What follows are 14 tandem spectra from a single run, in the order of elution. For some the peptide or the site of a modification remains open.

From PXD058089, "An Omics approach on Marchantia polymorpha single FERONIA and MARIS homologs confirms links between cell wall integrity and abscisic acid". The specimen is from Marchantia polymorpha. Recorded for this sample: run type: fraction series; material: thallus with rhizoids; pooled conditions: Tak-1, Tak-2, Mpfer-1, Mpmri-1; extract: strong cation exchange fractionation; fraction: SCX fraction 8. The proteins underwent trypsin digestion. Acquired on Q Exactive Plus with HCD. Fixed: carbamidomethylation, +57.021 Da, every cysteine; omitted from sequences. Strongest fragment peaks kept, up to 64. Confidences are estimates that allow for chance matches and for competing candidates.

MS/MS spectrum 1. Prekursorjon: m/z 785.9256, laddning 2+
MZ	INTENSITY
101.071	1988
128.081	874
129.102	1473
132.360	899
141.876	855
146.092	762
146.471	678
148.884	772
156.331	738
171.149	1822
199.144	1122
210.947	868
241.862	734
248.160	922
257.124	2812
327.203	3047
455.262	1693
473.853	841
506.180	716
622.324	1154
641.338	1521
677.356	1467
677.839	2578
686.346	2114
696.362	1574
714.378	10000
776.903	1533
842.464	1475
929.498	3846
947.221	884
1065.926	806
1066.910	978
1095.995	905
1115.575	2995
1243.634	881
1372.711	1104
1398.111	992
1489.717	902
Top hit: VVQQWSKPPSNATK picked at isotope +1, probability 0.99
Calculated mass: 1568.8311 Da
Matched intensity: 75%
Annotation:
101.071  imm Q
129.102  y_1-H2O
171.149  a_2
199.144  b_2
248.160  y_2
257.124  internal QQ
327.203  b_3
455.262  b_4
622.324  y_11++
641.338  b_5
677.356  y_12-H2O++
677.839  y_12-NH3++
686.346  y_12++
696.362  y_7-H2O
714.378  y_7
776.903  prec-NH3++
842.464  y_8
929.498  y_9
1115.575  y_10
1243.634  y_11

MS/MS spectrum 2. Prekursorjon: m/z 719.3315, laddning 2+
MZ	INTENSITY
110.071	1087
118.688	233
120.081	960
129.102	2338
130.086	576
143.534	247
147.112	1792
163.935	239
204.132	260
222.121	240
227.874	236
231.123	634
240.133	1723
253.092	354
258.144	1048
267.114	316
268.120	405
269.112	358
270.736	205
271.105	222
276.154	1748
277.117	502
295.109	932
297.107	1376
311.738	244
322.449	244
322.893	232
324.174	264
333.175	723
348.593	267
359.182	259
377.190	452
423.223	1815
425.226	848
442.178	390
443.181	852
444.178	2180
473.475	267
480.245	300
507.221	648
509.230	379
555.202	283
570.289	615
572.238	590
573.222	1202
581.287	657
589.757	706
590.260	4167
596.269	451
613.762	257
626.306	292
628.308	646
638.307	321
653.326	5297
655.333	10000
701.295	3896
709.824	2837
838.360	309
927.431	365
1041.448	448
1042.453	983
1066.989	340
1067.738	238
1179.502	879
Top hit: EKHDDMVTFGEK picked at isotope +2, probability 0.99
Calculated mass: 1434.6449 Da
Matched intensity: 32%
Annotation:
110.071  imm H
120.081  imm F
129.102  y_1-H2O
130.086  y_1-NH3
147.112  y_1
240.133  b_2-H2O
258.144  b_2
276.154  y_2
333.175  y_3
377.190  b_3-H2O
480.245  y_4
572.238  b_10-NH3++
581.287  y_5
589.757  y_10++
590.260  y_10++ iso1
1041.448  y_9
1042.453  y_9 iso1

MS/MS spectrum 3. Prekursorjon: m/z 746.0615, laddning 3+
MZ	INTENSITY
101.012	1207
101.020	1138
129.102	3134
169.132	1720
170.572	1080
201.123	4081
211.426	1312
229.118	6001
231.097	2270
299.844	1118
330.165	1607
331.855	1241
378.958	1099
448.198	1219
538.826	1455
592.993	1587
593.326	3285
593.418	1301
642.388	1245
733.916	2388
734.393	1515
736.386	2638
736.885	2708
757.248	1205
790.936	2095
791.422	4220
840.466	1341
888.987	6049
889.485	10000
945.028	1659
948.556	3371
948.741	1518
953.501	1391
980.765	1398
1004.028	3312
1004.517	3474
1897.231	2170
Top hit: VETEPVNGFGEKPPEKPKPR picked at isotope +1, probability 0.80; alternatively VETEPVN[Deamidated]GFGEKPPEKPKPR, probability 0.10
The extra dalton could be deamidation or an isotope peak.
Annotation for the first candidate:
201.123  a_2
229.118  b_2
330.165  b_3
538.826  y_9++
733.916  y_13++
790.936  y_14++
840.466  y_15++
888.987  y_16++
889.485  y_16++ iso1
948.556  y_8
953.501  y_17++
1004.028  y_18++

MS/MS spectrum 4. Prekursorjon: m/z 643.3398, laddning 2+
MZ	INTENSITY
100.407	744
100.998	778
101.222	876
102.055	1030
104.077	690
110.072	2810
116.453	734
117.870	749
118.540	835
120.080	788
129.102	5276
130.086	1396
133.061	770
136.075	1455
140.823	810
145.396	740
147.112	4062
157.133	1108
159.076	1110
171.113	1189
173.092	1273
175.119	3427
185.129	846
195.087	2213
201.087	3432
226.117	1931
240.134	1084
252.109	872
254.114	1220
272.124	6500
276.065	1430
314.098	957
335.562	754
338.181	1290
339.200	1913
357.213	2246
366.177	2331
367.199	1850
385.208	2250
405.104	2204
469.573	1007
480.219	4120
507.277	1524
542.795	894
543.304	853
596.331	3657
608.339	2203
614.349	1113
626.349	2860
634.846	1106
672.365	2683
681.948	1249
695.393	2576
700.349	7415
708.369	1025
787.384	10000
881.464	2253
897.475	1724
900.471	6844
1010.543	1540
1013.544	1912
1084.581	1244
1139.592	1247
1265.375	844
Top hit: EAAILSPQHYR picked at isotope +1, probability 0.99
Calculated mass: 1283.6622 Da
Matched intensity: 48%
Annotation:
102.055  a_1
110.072  imm H
136.075  imm Y
157.133  internal AI-CO
173.092  a_2
175.119  y_1
185.129  internal AI
201.087  b_2
226.117  internal PQ
254.114  b_3-H2O
272.124  b_3
338.181  y_2
357.213  a_4
367.199  b_4-H2O
385.208  b_4
507.277  y_8++
542.795  y_9++
700.349  y_5
787.384  y_6
900.471  y_7
1013.544  y_8
1084.581  y_9

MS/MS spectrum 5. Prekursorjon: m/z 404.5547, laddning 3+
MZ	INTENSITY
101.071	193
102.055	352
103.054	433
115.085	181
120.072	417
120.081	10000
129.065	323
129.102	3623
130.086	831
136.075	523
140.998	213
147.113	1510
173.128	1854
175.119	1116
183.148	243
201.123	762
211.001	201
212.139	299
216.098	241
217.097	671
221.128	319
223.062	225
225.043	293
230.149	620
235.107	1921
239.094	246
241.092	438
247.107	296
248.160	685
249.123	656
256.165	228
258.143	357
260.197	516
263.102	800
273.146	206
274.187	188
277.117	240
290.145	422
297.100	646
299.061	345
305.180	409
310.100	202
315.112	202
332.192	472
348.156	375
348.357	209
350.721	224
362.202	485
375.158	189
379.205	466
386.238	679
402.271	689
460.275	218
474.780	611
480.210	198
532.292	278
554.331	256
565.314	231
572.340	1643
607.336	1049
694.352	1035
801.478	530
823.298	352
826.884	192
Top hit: FDFTKPLSQK picked at isotope +1, probability 0.99
Calculated mass: 1209.6394 Da
Matched intensity: 62%
Annotation:
101.071  imm Q
120.081  imm F
129.102  y_1-H2O
130.086  y_1-NH3
147.113  y_1
173.128  internal LS-CO
201.123  internal LS
212.139  internal TK-H2O
216.098  internal SQ
221.128  internal FT-CO
230.149  internal TK
235.107  a_2
249.123  internal FT
258.143  y_2-NH3
263.102  b_2
350.721  y_6++
362.202  y_3
474.780  y_8++
532.292  y_9++
554.331  y_5-H2O
572.340  y_5
801.478  y_7

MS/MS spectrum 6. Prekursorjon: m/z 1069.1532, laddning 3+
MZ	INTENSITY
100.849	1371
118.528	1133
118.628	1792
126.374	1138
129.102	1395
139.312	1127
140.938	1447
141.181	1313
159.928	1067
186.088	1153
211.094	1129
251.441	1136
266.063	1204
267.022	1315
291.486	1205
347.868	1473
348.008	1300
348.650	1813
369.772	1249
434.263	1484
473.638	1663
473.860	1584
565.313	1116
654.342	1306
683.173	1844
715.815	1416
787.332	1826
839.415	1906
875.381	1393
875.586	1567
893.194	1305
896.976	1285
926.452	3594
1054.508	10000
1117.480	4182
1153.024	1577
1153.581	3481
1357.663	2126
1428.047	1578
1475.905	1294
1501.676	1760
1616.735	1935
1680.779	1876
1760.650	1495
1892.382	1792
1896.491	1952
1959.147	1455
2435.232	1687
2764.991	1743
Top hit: SFHSEQASSGVGQQSAN[Deamidated]GSGFVGASGGAGYSSIK picked at isotope +1, probability 0.90
Calculated mass: 3203.4392 Da
Matched intensity: 41%
Annotation:
129.102  y_1-H2O
186.088  internal GGA
434.263  y_4
654.342  y_6
715.815  b_14++
787.332  b_7
839.415  y_9
926.452  y_10
1054.508  y_12
1117.480  b_11
1153.581  y_13
1357.663  y_15
1616.735  y_18

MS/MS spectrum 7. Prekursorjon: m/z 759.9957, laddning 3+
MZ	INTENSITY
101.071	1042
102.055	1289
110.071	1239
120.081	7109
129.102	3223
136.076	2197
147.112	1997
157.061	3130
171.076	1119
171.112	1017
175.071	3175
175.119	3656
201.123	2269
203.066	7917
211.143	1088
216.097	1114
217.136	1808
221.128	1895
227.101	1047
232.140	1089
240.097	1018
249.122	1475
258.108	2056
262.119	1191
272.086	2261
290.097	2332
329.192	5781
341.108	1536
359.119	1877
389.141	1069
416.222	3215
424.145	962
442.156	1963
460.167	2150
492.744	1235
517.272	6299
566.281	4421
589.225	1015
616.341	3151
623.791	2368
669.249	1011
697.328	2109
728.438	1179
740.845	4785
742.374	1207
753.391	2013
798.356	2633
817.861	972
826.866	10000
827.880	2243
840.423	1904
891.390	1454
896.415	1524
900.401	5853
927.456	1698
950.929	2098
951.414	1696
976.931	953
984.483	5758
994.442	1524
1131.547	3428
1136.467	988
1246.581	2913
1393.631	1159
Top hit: SDSSTFGDSFDFGSSHVTSPGR picked at isotope +1, probability 0.99
Calculated mass: 2275.9618 Da
Matched intensity: 73%
Annotation:
110.071  imm H
120.081  imm F
175.071  a_2
175.119  y_1
201.123  internal VT
203.066  b_2
221.128  internal TF-CO
232.140  y_2
249.122  internal TF
272.086  b_3-H2O
290.097  b_3
329.192  y_3
359.119  b_4-H2O
416.222  y_4
460.167  b_5-H2O
492.744  y_10++
517.272  y_5
566.281  y_11++
616.341  y_6
623.791  y_12++
697.328  y_13++
740.845  y_14++
753.391  y_7
798.356  y_15++
817.861  y_16-H2O++
826.866  y_16++
840.423  y_8
891.390  y_17-H2O++
900.401  y_17++
927.456  y_9
950.929  y_18++
984.483  y_10
994.442  y_19++
1131.547  y_11
1246.581  y_12
1393.631  y_13

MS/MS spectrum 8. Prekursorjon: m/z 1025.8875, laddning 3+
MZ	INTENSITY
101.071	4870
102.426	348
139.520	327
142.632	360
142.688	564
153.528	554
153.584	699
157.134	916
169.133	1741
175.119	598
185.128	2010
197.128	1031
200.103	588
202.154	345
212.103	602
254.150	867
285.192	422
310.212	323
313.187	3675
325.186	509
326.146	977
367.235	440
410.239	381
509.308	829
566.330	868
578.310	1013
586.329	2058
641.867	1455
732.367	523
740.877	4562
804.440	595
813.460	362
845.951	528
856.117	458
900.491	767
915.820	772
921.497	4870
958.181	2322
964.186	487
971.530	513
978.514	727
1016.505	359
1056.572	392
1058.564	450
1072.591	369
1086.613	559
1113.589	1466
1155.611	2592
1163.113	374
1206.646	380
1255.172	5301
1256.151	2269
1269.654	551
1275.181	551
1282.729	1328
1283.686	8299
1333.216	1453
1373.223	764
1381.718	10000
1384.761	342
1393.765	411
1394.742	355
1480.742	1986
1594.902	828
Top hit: IAQPVGPSVNRPPAPIPNNPSASNLPGSGIR picked at isotope +1, probability 0.99
Calculated mass: 3073.6421 Da
Matched intensity: 83%
Annotation:
101.071  imm Q
157.134  a_2
169.133  internal PV-CO
175.119  y_1
185.128  b_2
197.128  internal PV
200.103  internal AQ
212.103  internal PN
254.150  internal PVG
285.192  a_3
313.187  b_3
325.186  internal QPV
326.146  internal PNN
410.239  b_4
509.308  b_5
566.330  b_6
578.310  y_12++
586.329  y_6
732.367  y_15-NH3++
740.877  y_15++
813.460  y_8
845.951  y_17++
900.491  y_9
921.497  y_28+++
964.186  y_29+++
971.530  y_10
978.514  y_20++
1056.572  y_21++
1058.564  y_11
1113.589  y_22++
1155.611  y_12
1163.113  y_23++
1206.646  y_24++
1255.172  y_25++
1269.654  y_13
1275.181  y_26-NH3++
1283.686  y_26++
1333.216  y_27++
1373.223  y_28-NH3++
1381.718  y_28++
1384.761  b_14
1480.742  y_15
1594.902  b_16

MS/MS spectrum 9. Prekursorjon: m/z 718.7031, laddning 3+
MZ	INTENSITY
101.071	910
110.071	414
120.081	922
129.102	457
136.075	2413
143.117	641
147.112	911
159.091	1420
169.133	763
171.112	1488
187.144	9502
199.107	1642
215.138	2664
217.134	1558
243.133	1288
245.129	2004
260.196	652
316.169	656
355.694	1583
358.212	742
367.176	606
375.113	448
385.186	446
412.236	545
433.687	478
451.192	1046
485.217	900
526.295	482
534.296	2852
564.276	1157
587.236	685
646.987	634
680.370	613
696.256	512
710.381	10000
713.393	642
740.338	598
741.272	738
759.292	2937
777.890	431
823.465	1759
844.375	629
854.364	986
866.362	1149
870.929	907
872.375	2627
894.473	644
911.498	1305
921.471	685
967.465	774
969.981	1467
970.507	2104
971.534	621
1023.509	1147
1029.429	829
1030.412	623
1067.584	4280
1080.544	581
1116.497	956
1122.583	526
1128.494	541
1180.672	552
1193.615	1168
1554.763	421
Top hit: TLPTWSDGDLPFLPSHEIK picked at isotope +1, probability 0.99
Calculated mass: 2152.0841 Da
Matched intensity: 64%
Annotation:
110.071  imm H
120.081  imm F
129.102  y_1-H2O
147.112  y_1
159.091  imm W
171.112  internal PT-CO
187.144  a_2
199.107  internal PT
215.138  b_2
217.134  internal PF-CO
243.133  internal EI
245.129  internal PF
260.196  y_2
355.694  y_6++
358.212  internal LPF
367.176  internal PTW-H2O
375.113  internal SDGD
385.186  internal PTW
412.236  y_7++
451.192  internal PSHE
526.295  y_4
534.296  y_9++
564.276  internal PSHEI
646.987  y_17+++
710.381  y_6
777.890  y_14++
823.465  y_7
870.929  y_15++
969.981  y_17++
1067.584  y_9
1180.672  y_10
1554.763  y_14

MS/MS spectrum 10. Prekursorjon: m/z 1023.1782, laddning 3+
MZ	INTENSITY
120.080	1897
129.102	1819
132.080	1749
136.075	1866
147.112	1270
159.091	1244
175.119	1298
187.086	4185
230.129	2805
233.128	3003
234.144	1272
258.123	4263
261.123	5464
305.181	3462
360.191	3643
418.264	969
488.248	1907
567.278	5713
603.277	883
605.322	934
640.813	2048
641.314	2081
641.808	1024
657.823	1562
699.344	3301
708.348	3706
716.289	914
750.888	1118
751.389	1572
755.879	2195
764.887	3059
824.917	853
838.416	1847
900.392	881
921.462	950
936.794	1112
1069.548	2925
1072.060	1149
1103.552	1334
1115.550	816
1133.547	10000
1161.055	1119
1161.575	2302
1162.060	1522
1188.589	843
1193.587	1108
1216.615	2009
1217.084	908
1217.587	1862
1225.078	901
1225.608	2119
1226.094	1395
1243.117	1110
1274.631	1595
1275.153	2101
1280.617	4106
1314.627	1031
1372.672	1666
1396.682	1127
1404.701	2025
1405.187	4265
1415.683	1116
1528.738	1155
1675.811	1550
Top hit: AWPYVQN[Deamidated]GLRGEAQTLFPDM[Oxidation]DQLIASK picked at isotope +2, probability 0.85
Calculated mass: 3064.4964 Da
Matched intensity: 60%
Annotation:
120.080  imm F
129.102  y_1-H2O
136.075  imm Y
147.112  y_1
159.091  imm W
230.129  a_2
233.128  internal PY-CO
234.144  y_2
258.123  b_2
261.123  internal PY
305.181  y_3
360.191  internal PYV
418.264  y_4
488.248  internal PYVQ
567.278  y_10++
603.277  internal PYVQN[Deamidated]
640.813  y_11++
641.314  y_11++ iso1
716.289  internal PDM[Oxidation]DQL
838.416  y_15-H2O++
900.392  b_8-NH3
921.462  y_8
936.794  y_25+++
1069.548  y_10-CH4SO
1103.552  y_20++
1115.550  y_10-H2O
1133.547  y_10
1216.615  y_11-CH4SO
1225.608  b_11-H2O
1274.631  y_23++
1280.617  y_11
1372.672  b_12
1404.701  y_25++

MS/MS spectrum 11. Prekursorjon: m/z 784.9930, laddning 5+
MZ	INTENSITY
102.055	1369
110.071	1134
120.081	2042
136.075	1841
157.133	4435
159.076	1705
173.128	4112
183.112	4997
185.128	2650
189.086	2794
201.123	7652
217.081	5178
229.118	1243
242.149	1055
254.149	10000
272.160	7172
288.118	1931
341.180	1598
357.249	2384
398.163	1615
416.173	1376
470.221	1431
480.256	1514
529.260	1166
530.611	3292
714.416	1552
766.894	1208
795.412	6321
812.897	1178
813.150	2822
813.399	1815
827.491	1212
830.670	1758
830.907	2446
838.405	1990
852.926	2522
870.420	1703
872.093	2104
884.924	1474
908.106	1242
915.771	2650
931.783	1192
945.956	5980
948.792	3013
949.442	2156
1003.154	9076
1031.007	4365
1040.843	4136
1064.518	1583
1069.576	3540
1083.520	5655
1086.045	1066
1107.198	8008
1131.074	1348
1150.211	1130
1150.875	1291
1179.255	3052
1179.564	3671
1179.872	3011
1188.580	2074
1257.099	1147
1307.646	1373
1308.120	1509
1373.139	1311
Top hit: ISALSEAGAIYVMTHDSIGLGEDGPTHQPIEHLASFR picked at isotope +1, probability 0.99
Calculated mass: 3918.9211 Da
Matched intensity: 77%
Annotation:
102.055  imm E
110.071  imm H
120.081  imm F
136.075  imm Y
157.133  internal AL-CO
159.076  internal SA
173.128  a_2
183.112  b_2-H2O
185.128  internal AL
189.086  internal SE-CO
201.123  b_2
217.081  internal SE
242.149  internal GAI
254.149  b_3-H2O
272.160  b_3
288.118  internal SEA
480.256  y_4
530.611  y_14+++
766.894  y_13++
795.412  y_14++
838.405  y_23+++
852.926  y_15++
872.093  y_24+++
915.771  y_25+++
945.956  y_17++
948.792  y_26+++
1003.154  y_27+++
1031.007  y_19++
1040.843  y_28+++
1064.518  y_29+++
1069.576  y_9
1083.520  y_30+++
1107.198  y_31+++
1131.074  y_21++
1150.211  y_32+++
1179.564  y_22-H2O++
1188.580  y_22++
1257.099  y_23++
1307.646  y_24++
1373.139  y_25++

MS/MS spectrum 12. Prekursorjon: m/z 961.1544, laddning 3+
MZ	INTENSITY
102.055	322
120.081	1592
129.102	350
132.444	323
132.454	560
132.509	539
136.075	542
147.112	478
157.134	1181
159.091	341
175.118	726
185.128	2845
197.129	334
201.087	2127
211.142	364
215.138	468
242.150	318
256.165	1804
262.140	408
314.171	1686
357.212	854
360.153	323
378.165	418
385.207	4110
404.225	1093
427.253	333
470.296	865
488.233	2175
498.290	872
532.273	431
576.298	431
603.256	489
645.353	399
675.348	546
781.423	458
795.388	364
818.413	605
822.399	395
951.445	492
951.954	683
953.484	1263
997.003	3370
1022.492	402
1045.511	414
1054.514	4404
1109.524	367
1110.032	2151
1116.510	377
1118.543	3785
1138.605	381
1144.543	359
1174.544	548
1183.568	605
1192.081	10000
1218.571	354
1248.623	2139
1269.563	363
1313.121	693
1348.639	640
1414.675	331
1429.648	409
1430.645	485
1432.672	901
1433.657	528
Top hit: ALAEIFQDSGNVELVEVIYDRDTQR picked at isotope +1, probability 0.99
Calculated mass: 2879.4301 Da
Matched intensity: 76%
Annotation:
102.055  imm E
120.081  imm F
136.075  imm Y
157.134  a_2
175.118  y_1
185.128  b_2
201.087  internal AE
256.165  b_3
314.171  internal LAE
357.212  a_4
385.207  b_4
404.225  y_3
427.253  internal LAEI
470.296  a_5
498.290  b_5
645.353  b_6
675.348  y_5
818.413  y_13++
953.484  y_16++
997.003  y_17++
1045.511  y_18-H2O++
1054.514  y_18++
1109.524  y_19-H2O++
1110.032  y_19-NH3++
1118.543  y_19++
1183.568  y_20-NH3++
1192.081  y_20++
1248.623  y_21++
1313.121  y_22++
1348.639  y_23++

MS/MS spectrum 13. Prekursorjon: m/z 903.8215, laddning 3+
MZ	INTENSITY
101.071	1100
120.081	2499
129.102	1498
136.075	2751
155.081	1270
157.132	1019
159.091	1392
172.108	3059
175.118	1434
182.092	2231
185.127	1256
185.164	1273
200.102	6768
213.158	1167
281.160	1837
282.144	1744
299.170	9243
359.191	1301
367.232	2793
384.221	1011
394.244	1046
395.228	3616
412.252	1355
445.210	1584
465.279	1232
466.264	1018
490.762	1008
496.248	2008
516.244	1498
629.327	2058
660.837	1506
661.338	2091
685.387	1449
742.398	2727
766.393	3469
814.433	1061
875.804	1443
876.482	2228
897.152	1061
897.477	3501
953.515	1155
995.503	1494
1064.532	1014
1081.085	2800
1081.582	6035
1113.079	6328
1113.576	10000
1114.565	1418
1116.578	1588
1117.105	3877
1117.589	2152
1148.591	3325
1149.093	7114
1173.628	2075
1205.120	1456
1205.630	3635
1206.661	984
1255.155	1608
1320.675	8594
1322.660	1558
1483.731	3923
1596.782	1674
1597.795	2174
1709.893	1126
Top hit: QAVIAPSM[Oxidation]LALLYPLDKEIEGYTR picked at isotope +2, probability 0.90
Calculated mass: 2706.4302 Da
Matched intensity: 66%
Annotation:
101.071  a_1
136.075  imm Y
157.132  internal IA-CO
172.108  a_2
175.118  y_1
182.092  b_2-H2O
185.127  internal IA
185.164  internal VI-CO
200.102  b_2
213.158  internal VI
281.160  b_3-H2O
282.144  b_3-NH3
299.170  b_3
394.244  b_4-H2O
395.228  b_4-NH3
412.252  b_4
445.210  internal PSM[Oxidation]L
465.279  b_5-H2O
466.264  b_5-NH3
496.248  y_4
516.244  internal PSM[Oxidation]LA
629.327  internal PSM[Oxidation]LAL
660.837  y_11++
661.338  y_11++ iso1
897.152  prec-H2O+++
897.477  prec-NH3+++
995.503  y_8
1064.532  y_18++
1113.079  y_19++
1113.576  y_19++ iso1
1148.591  y_20++
1149.093  y_20++ iso1
1205.120  y_21++
1205.630  y_21++ iso1
1320.675  y_11
1483.731  y_12
1709.893  y_14

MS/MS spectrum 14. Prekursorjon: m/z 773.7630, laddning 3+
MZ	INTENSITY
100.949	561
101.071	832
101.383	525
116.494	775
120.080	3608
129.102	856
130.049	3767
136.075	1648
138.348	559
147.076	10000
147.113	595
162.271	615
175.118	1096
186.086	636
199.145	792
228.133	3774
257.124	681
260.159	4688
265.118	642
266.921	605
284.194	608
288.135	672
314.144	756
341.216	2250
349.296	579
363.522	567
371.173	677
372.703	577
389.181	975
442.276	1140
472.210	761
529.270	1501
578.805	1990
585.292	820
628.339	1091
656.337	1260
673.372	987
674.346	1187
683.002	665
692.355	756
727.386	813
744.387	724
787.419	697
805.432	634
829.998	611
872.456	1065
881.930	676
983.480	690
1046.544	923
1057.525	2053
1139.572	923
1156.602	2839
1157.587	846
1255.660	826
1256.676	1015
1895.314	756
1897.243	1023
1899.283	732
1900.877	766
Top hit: INIFNAAQQGVVIATGFTTIIQ, probability 0.90
Calculated mass: 2318.2634 Da
Mass error: +1.6 ppm
Matched intensity: 59%
Cleavage: one end was not made by the enzyme
Annotation:
101.071  imm Q
120.080  imm F
130.049  y_1-NH3
147.076  y_1
186.086  internal NA
199.145  internal VV
228.133  b_2
257.124  internal QQ
260.159  y_2
284.194  internal VIA
314.144  internal QQG
341.216  b_3
585.292  b_5-NH3
656.337  b_6-NH3
673.372  b_6
744.387  b_7
872.456  b_8
983.480  b_9-NH3
1057.525  b_10
1139.572  b_11-NH3
1156.602  b_11
1255.660  b_12